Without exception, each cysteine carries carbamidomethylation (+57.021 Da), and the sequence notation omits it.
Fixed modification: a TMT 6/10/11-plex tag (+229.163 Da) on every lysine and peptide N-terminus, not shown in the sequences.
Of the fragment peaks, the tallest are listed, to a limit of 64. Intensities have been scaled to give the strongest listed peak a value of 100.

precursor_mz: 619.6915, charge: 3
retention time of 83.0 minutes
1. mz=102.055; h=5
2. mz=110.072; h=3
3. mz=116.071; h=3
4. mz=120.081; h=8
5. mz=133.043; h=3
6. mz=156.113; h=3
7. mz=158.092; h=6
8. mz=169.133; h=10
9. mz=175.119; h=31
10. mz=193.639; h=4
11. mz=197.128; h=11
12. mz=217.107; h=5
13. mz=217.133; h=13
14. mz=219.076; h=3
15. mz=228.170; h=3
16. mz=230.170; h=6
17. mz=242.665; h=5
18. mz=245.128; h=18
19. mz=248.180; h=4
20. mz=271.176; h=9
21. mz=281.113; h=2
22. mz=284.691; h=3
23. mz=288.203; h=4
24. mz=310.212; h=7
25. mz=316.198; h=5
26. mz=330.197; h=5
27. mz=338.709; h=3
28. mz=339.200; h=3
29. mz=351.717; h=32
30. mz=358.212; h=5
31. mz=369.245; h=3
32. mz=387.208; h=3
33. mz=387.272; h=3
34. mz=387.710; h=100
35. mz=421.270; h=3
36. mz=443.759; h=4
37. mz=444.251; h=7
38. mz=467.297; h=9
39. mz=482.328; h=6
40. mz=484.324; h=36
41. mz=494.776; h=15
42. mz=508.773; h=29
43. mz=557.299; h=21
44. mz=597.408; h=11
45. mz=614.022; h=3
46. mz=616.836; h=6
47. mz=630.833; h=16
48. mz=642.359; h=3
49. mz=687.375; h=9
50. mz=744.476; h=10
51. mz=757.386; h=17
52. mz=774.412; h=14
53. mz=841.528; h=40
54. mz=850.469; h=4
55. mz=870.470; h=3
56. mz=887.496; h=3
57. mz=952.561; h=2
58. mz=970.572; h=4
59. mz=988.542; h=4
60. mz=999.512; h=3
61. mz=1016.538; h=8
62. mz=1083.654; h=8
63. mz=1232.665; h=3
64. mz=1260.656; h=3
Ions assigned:
387.710	b4++
841.528	y7
484.324	y4
175.119	y1
508.773	b6++
557.299	b7++
245.128	internal PF
757.386	b4-NH3
630.833	b8++
774.412	b4
217.133	internal PF-CO
197.128	internal PV
597.408	y5
744.476	y6
169.133	internal PV-CO
271.176	y2-NH3
467.297	y4-NH3
687.375	b9++
1016.538	b6
120.081	immonium F
1083.654	y9
444.251	b5++
310.212	internal LPV
230.170	intact tag
482.328	b2-NH3
158.092	y1-NH3
242.665	y4++
330.197	b3++
358.212	internal PFL
988.542	a6
193.639	b1++
288.203	y2
970.572	y8
999.512	b6-NH3
1232.665	a8
1260.656	b8
870.470	b5-NH3
133.043	immonium C(cam)
642.359	b3-NH3
887.496	b5
421.270	y7++
614.022	p-NH3+++
387.272	y3
Candidate: RLCDIQ(+0.98)PFLPVLR (confidence 0.99)
Modifications: deamidation on Q6
Formula: C82[13C]4H142N21[15N]O21S
Monoisotopic mass: 1856.0545 Da
Error: -1.0 ppm
Matched intensity: 82%
Bonds covered: 11 of 12
Order not shown by the fragments: L2-C3

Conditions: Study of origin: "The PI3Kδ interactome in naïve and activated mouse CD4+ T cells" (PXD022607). Organism(s): Mus musculus. Sample conditions: material: CD4+ T cell blasts; extract: streptavidin affinity purification; mixed: p110δ-AviTag vs control pull-down, unstimulated vs TCR-stimulated. The proteins were cleaved with trypsin. Run on Q Exactive Plus, fragmented with HCD.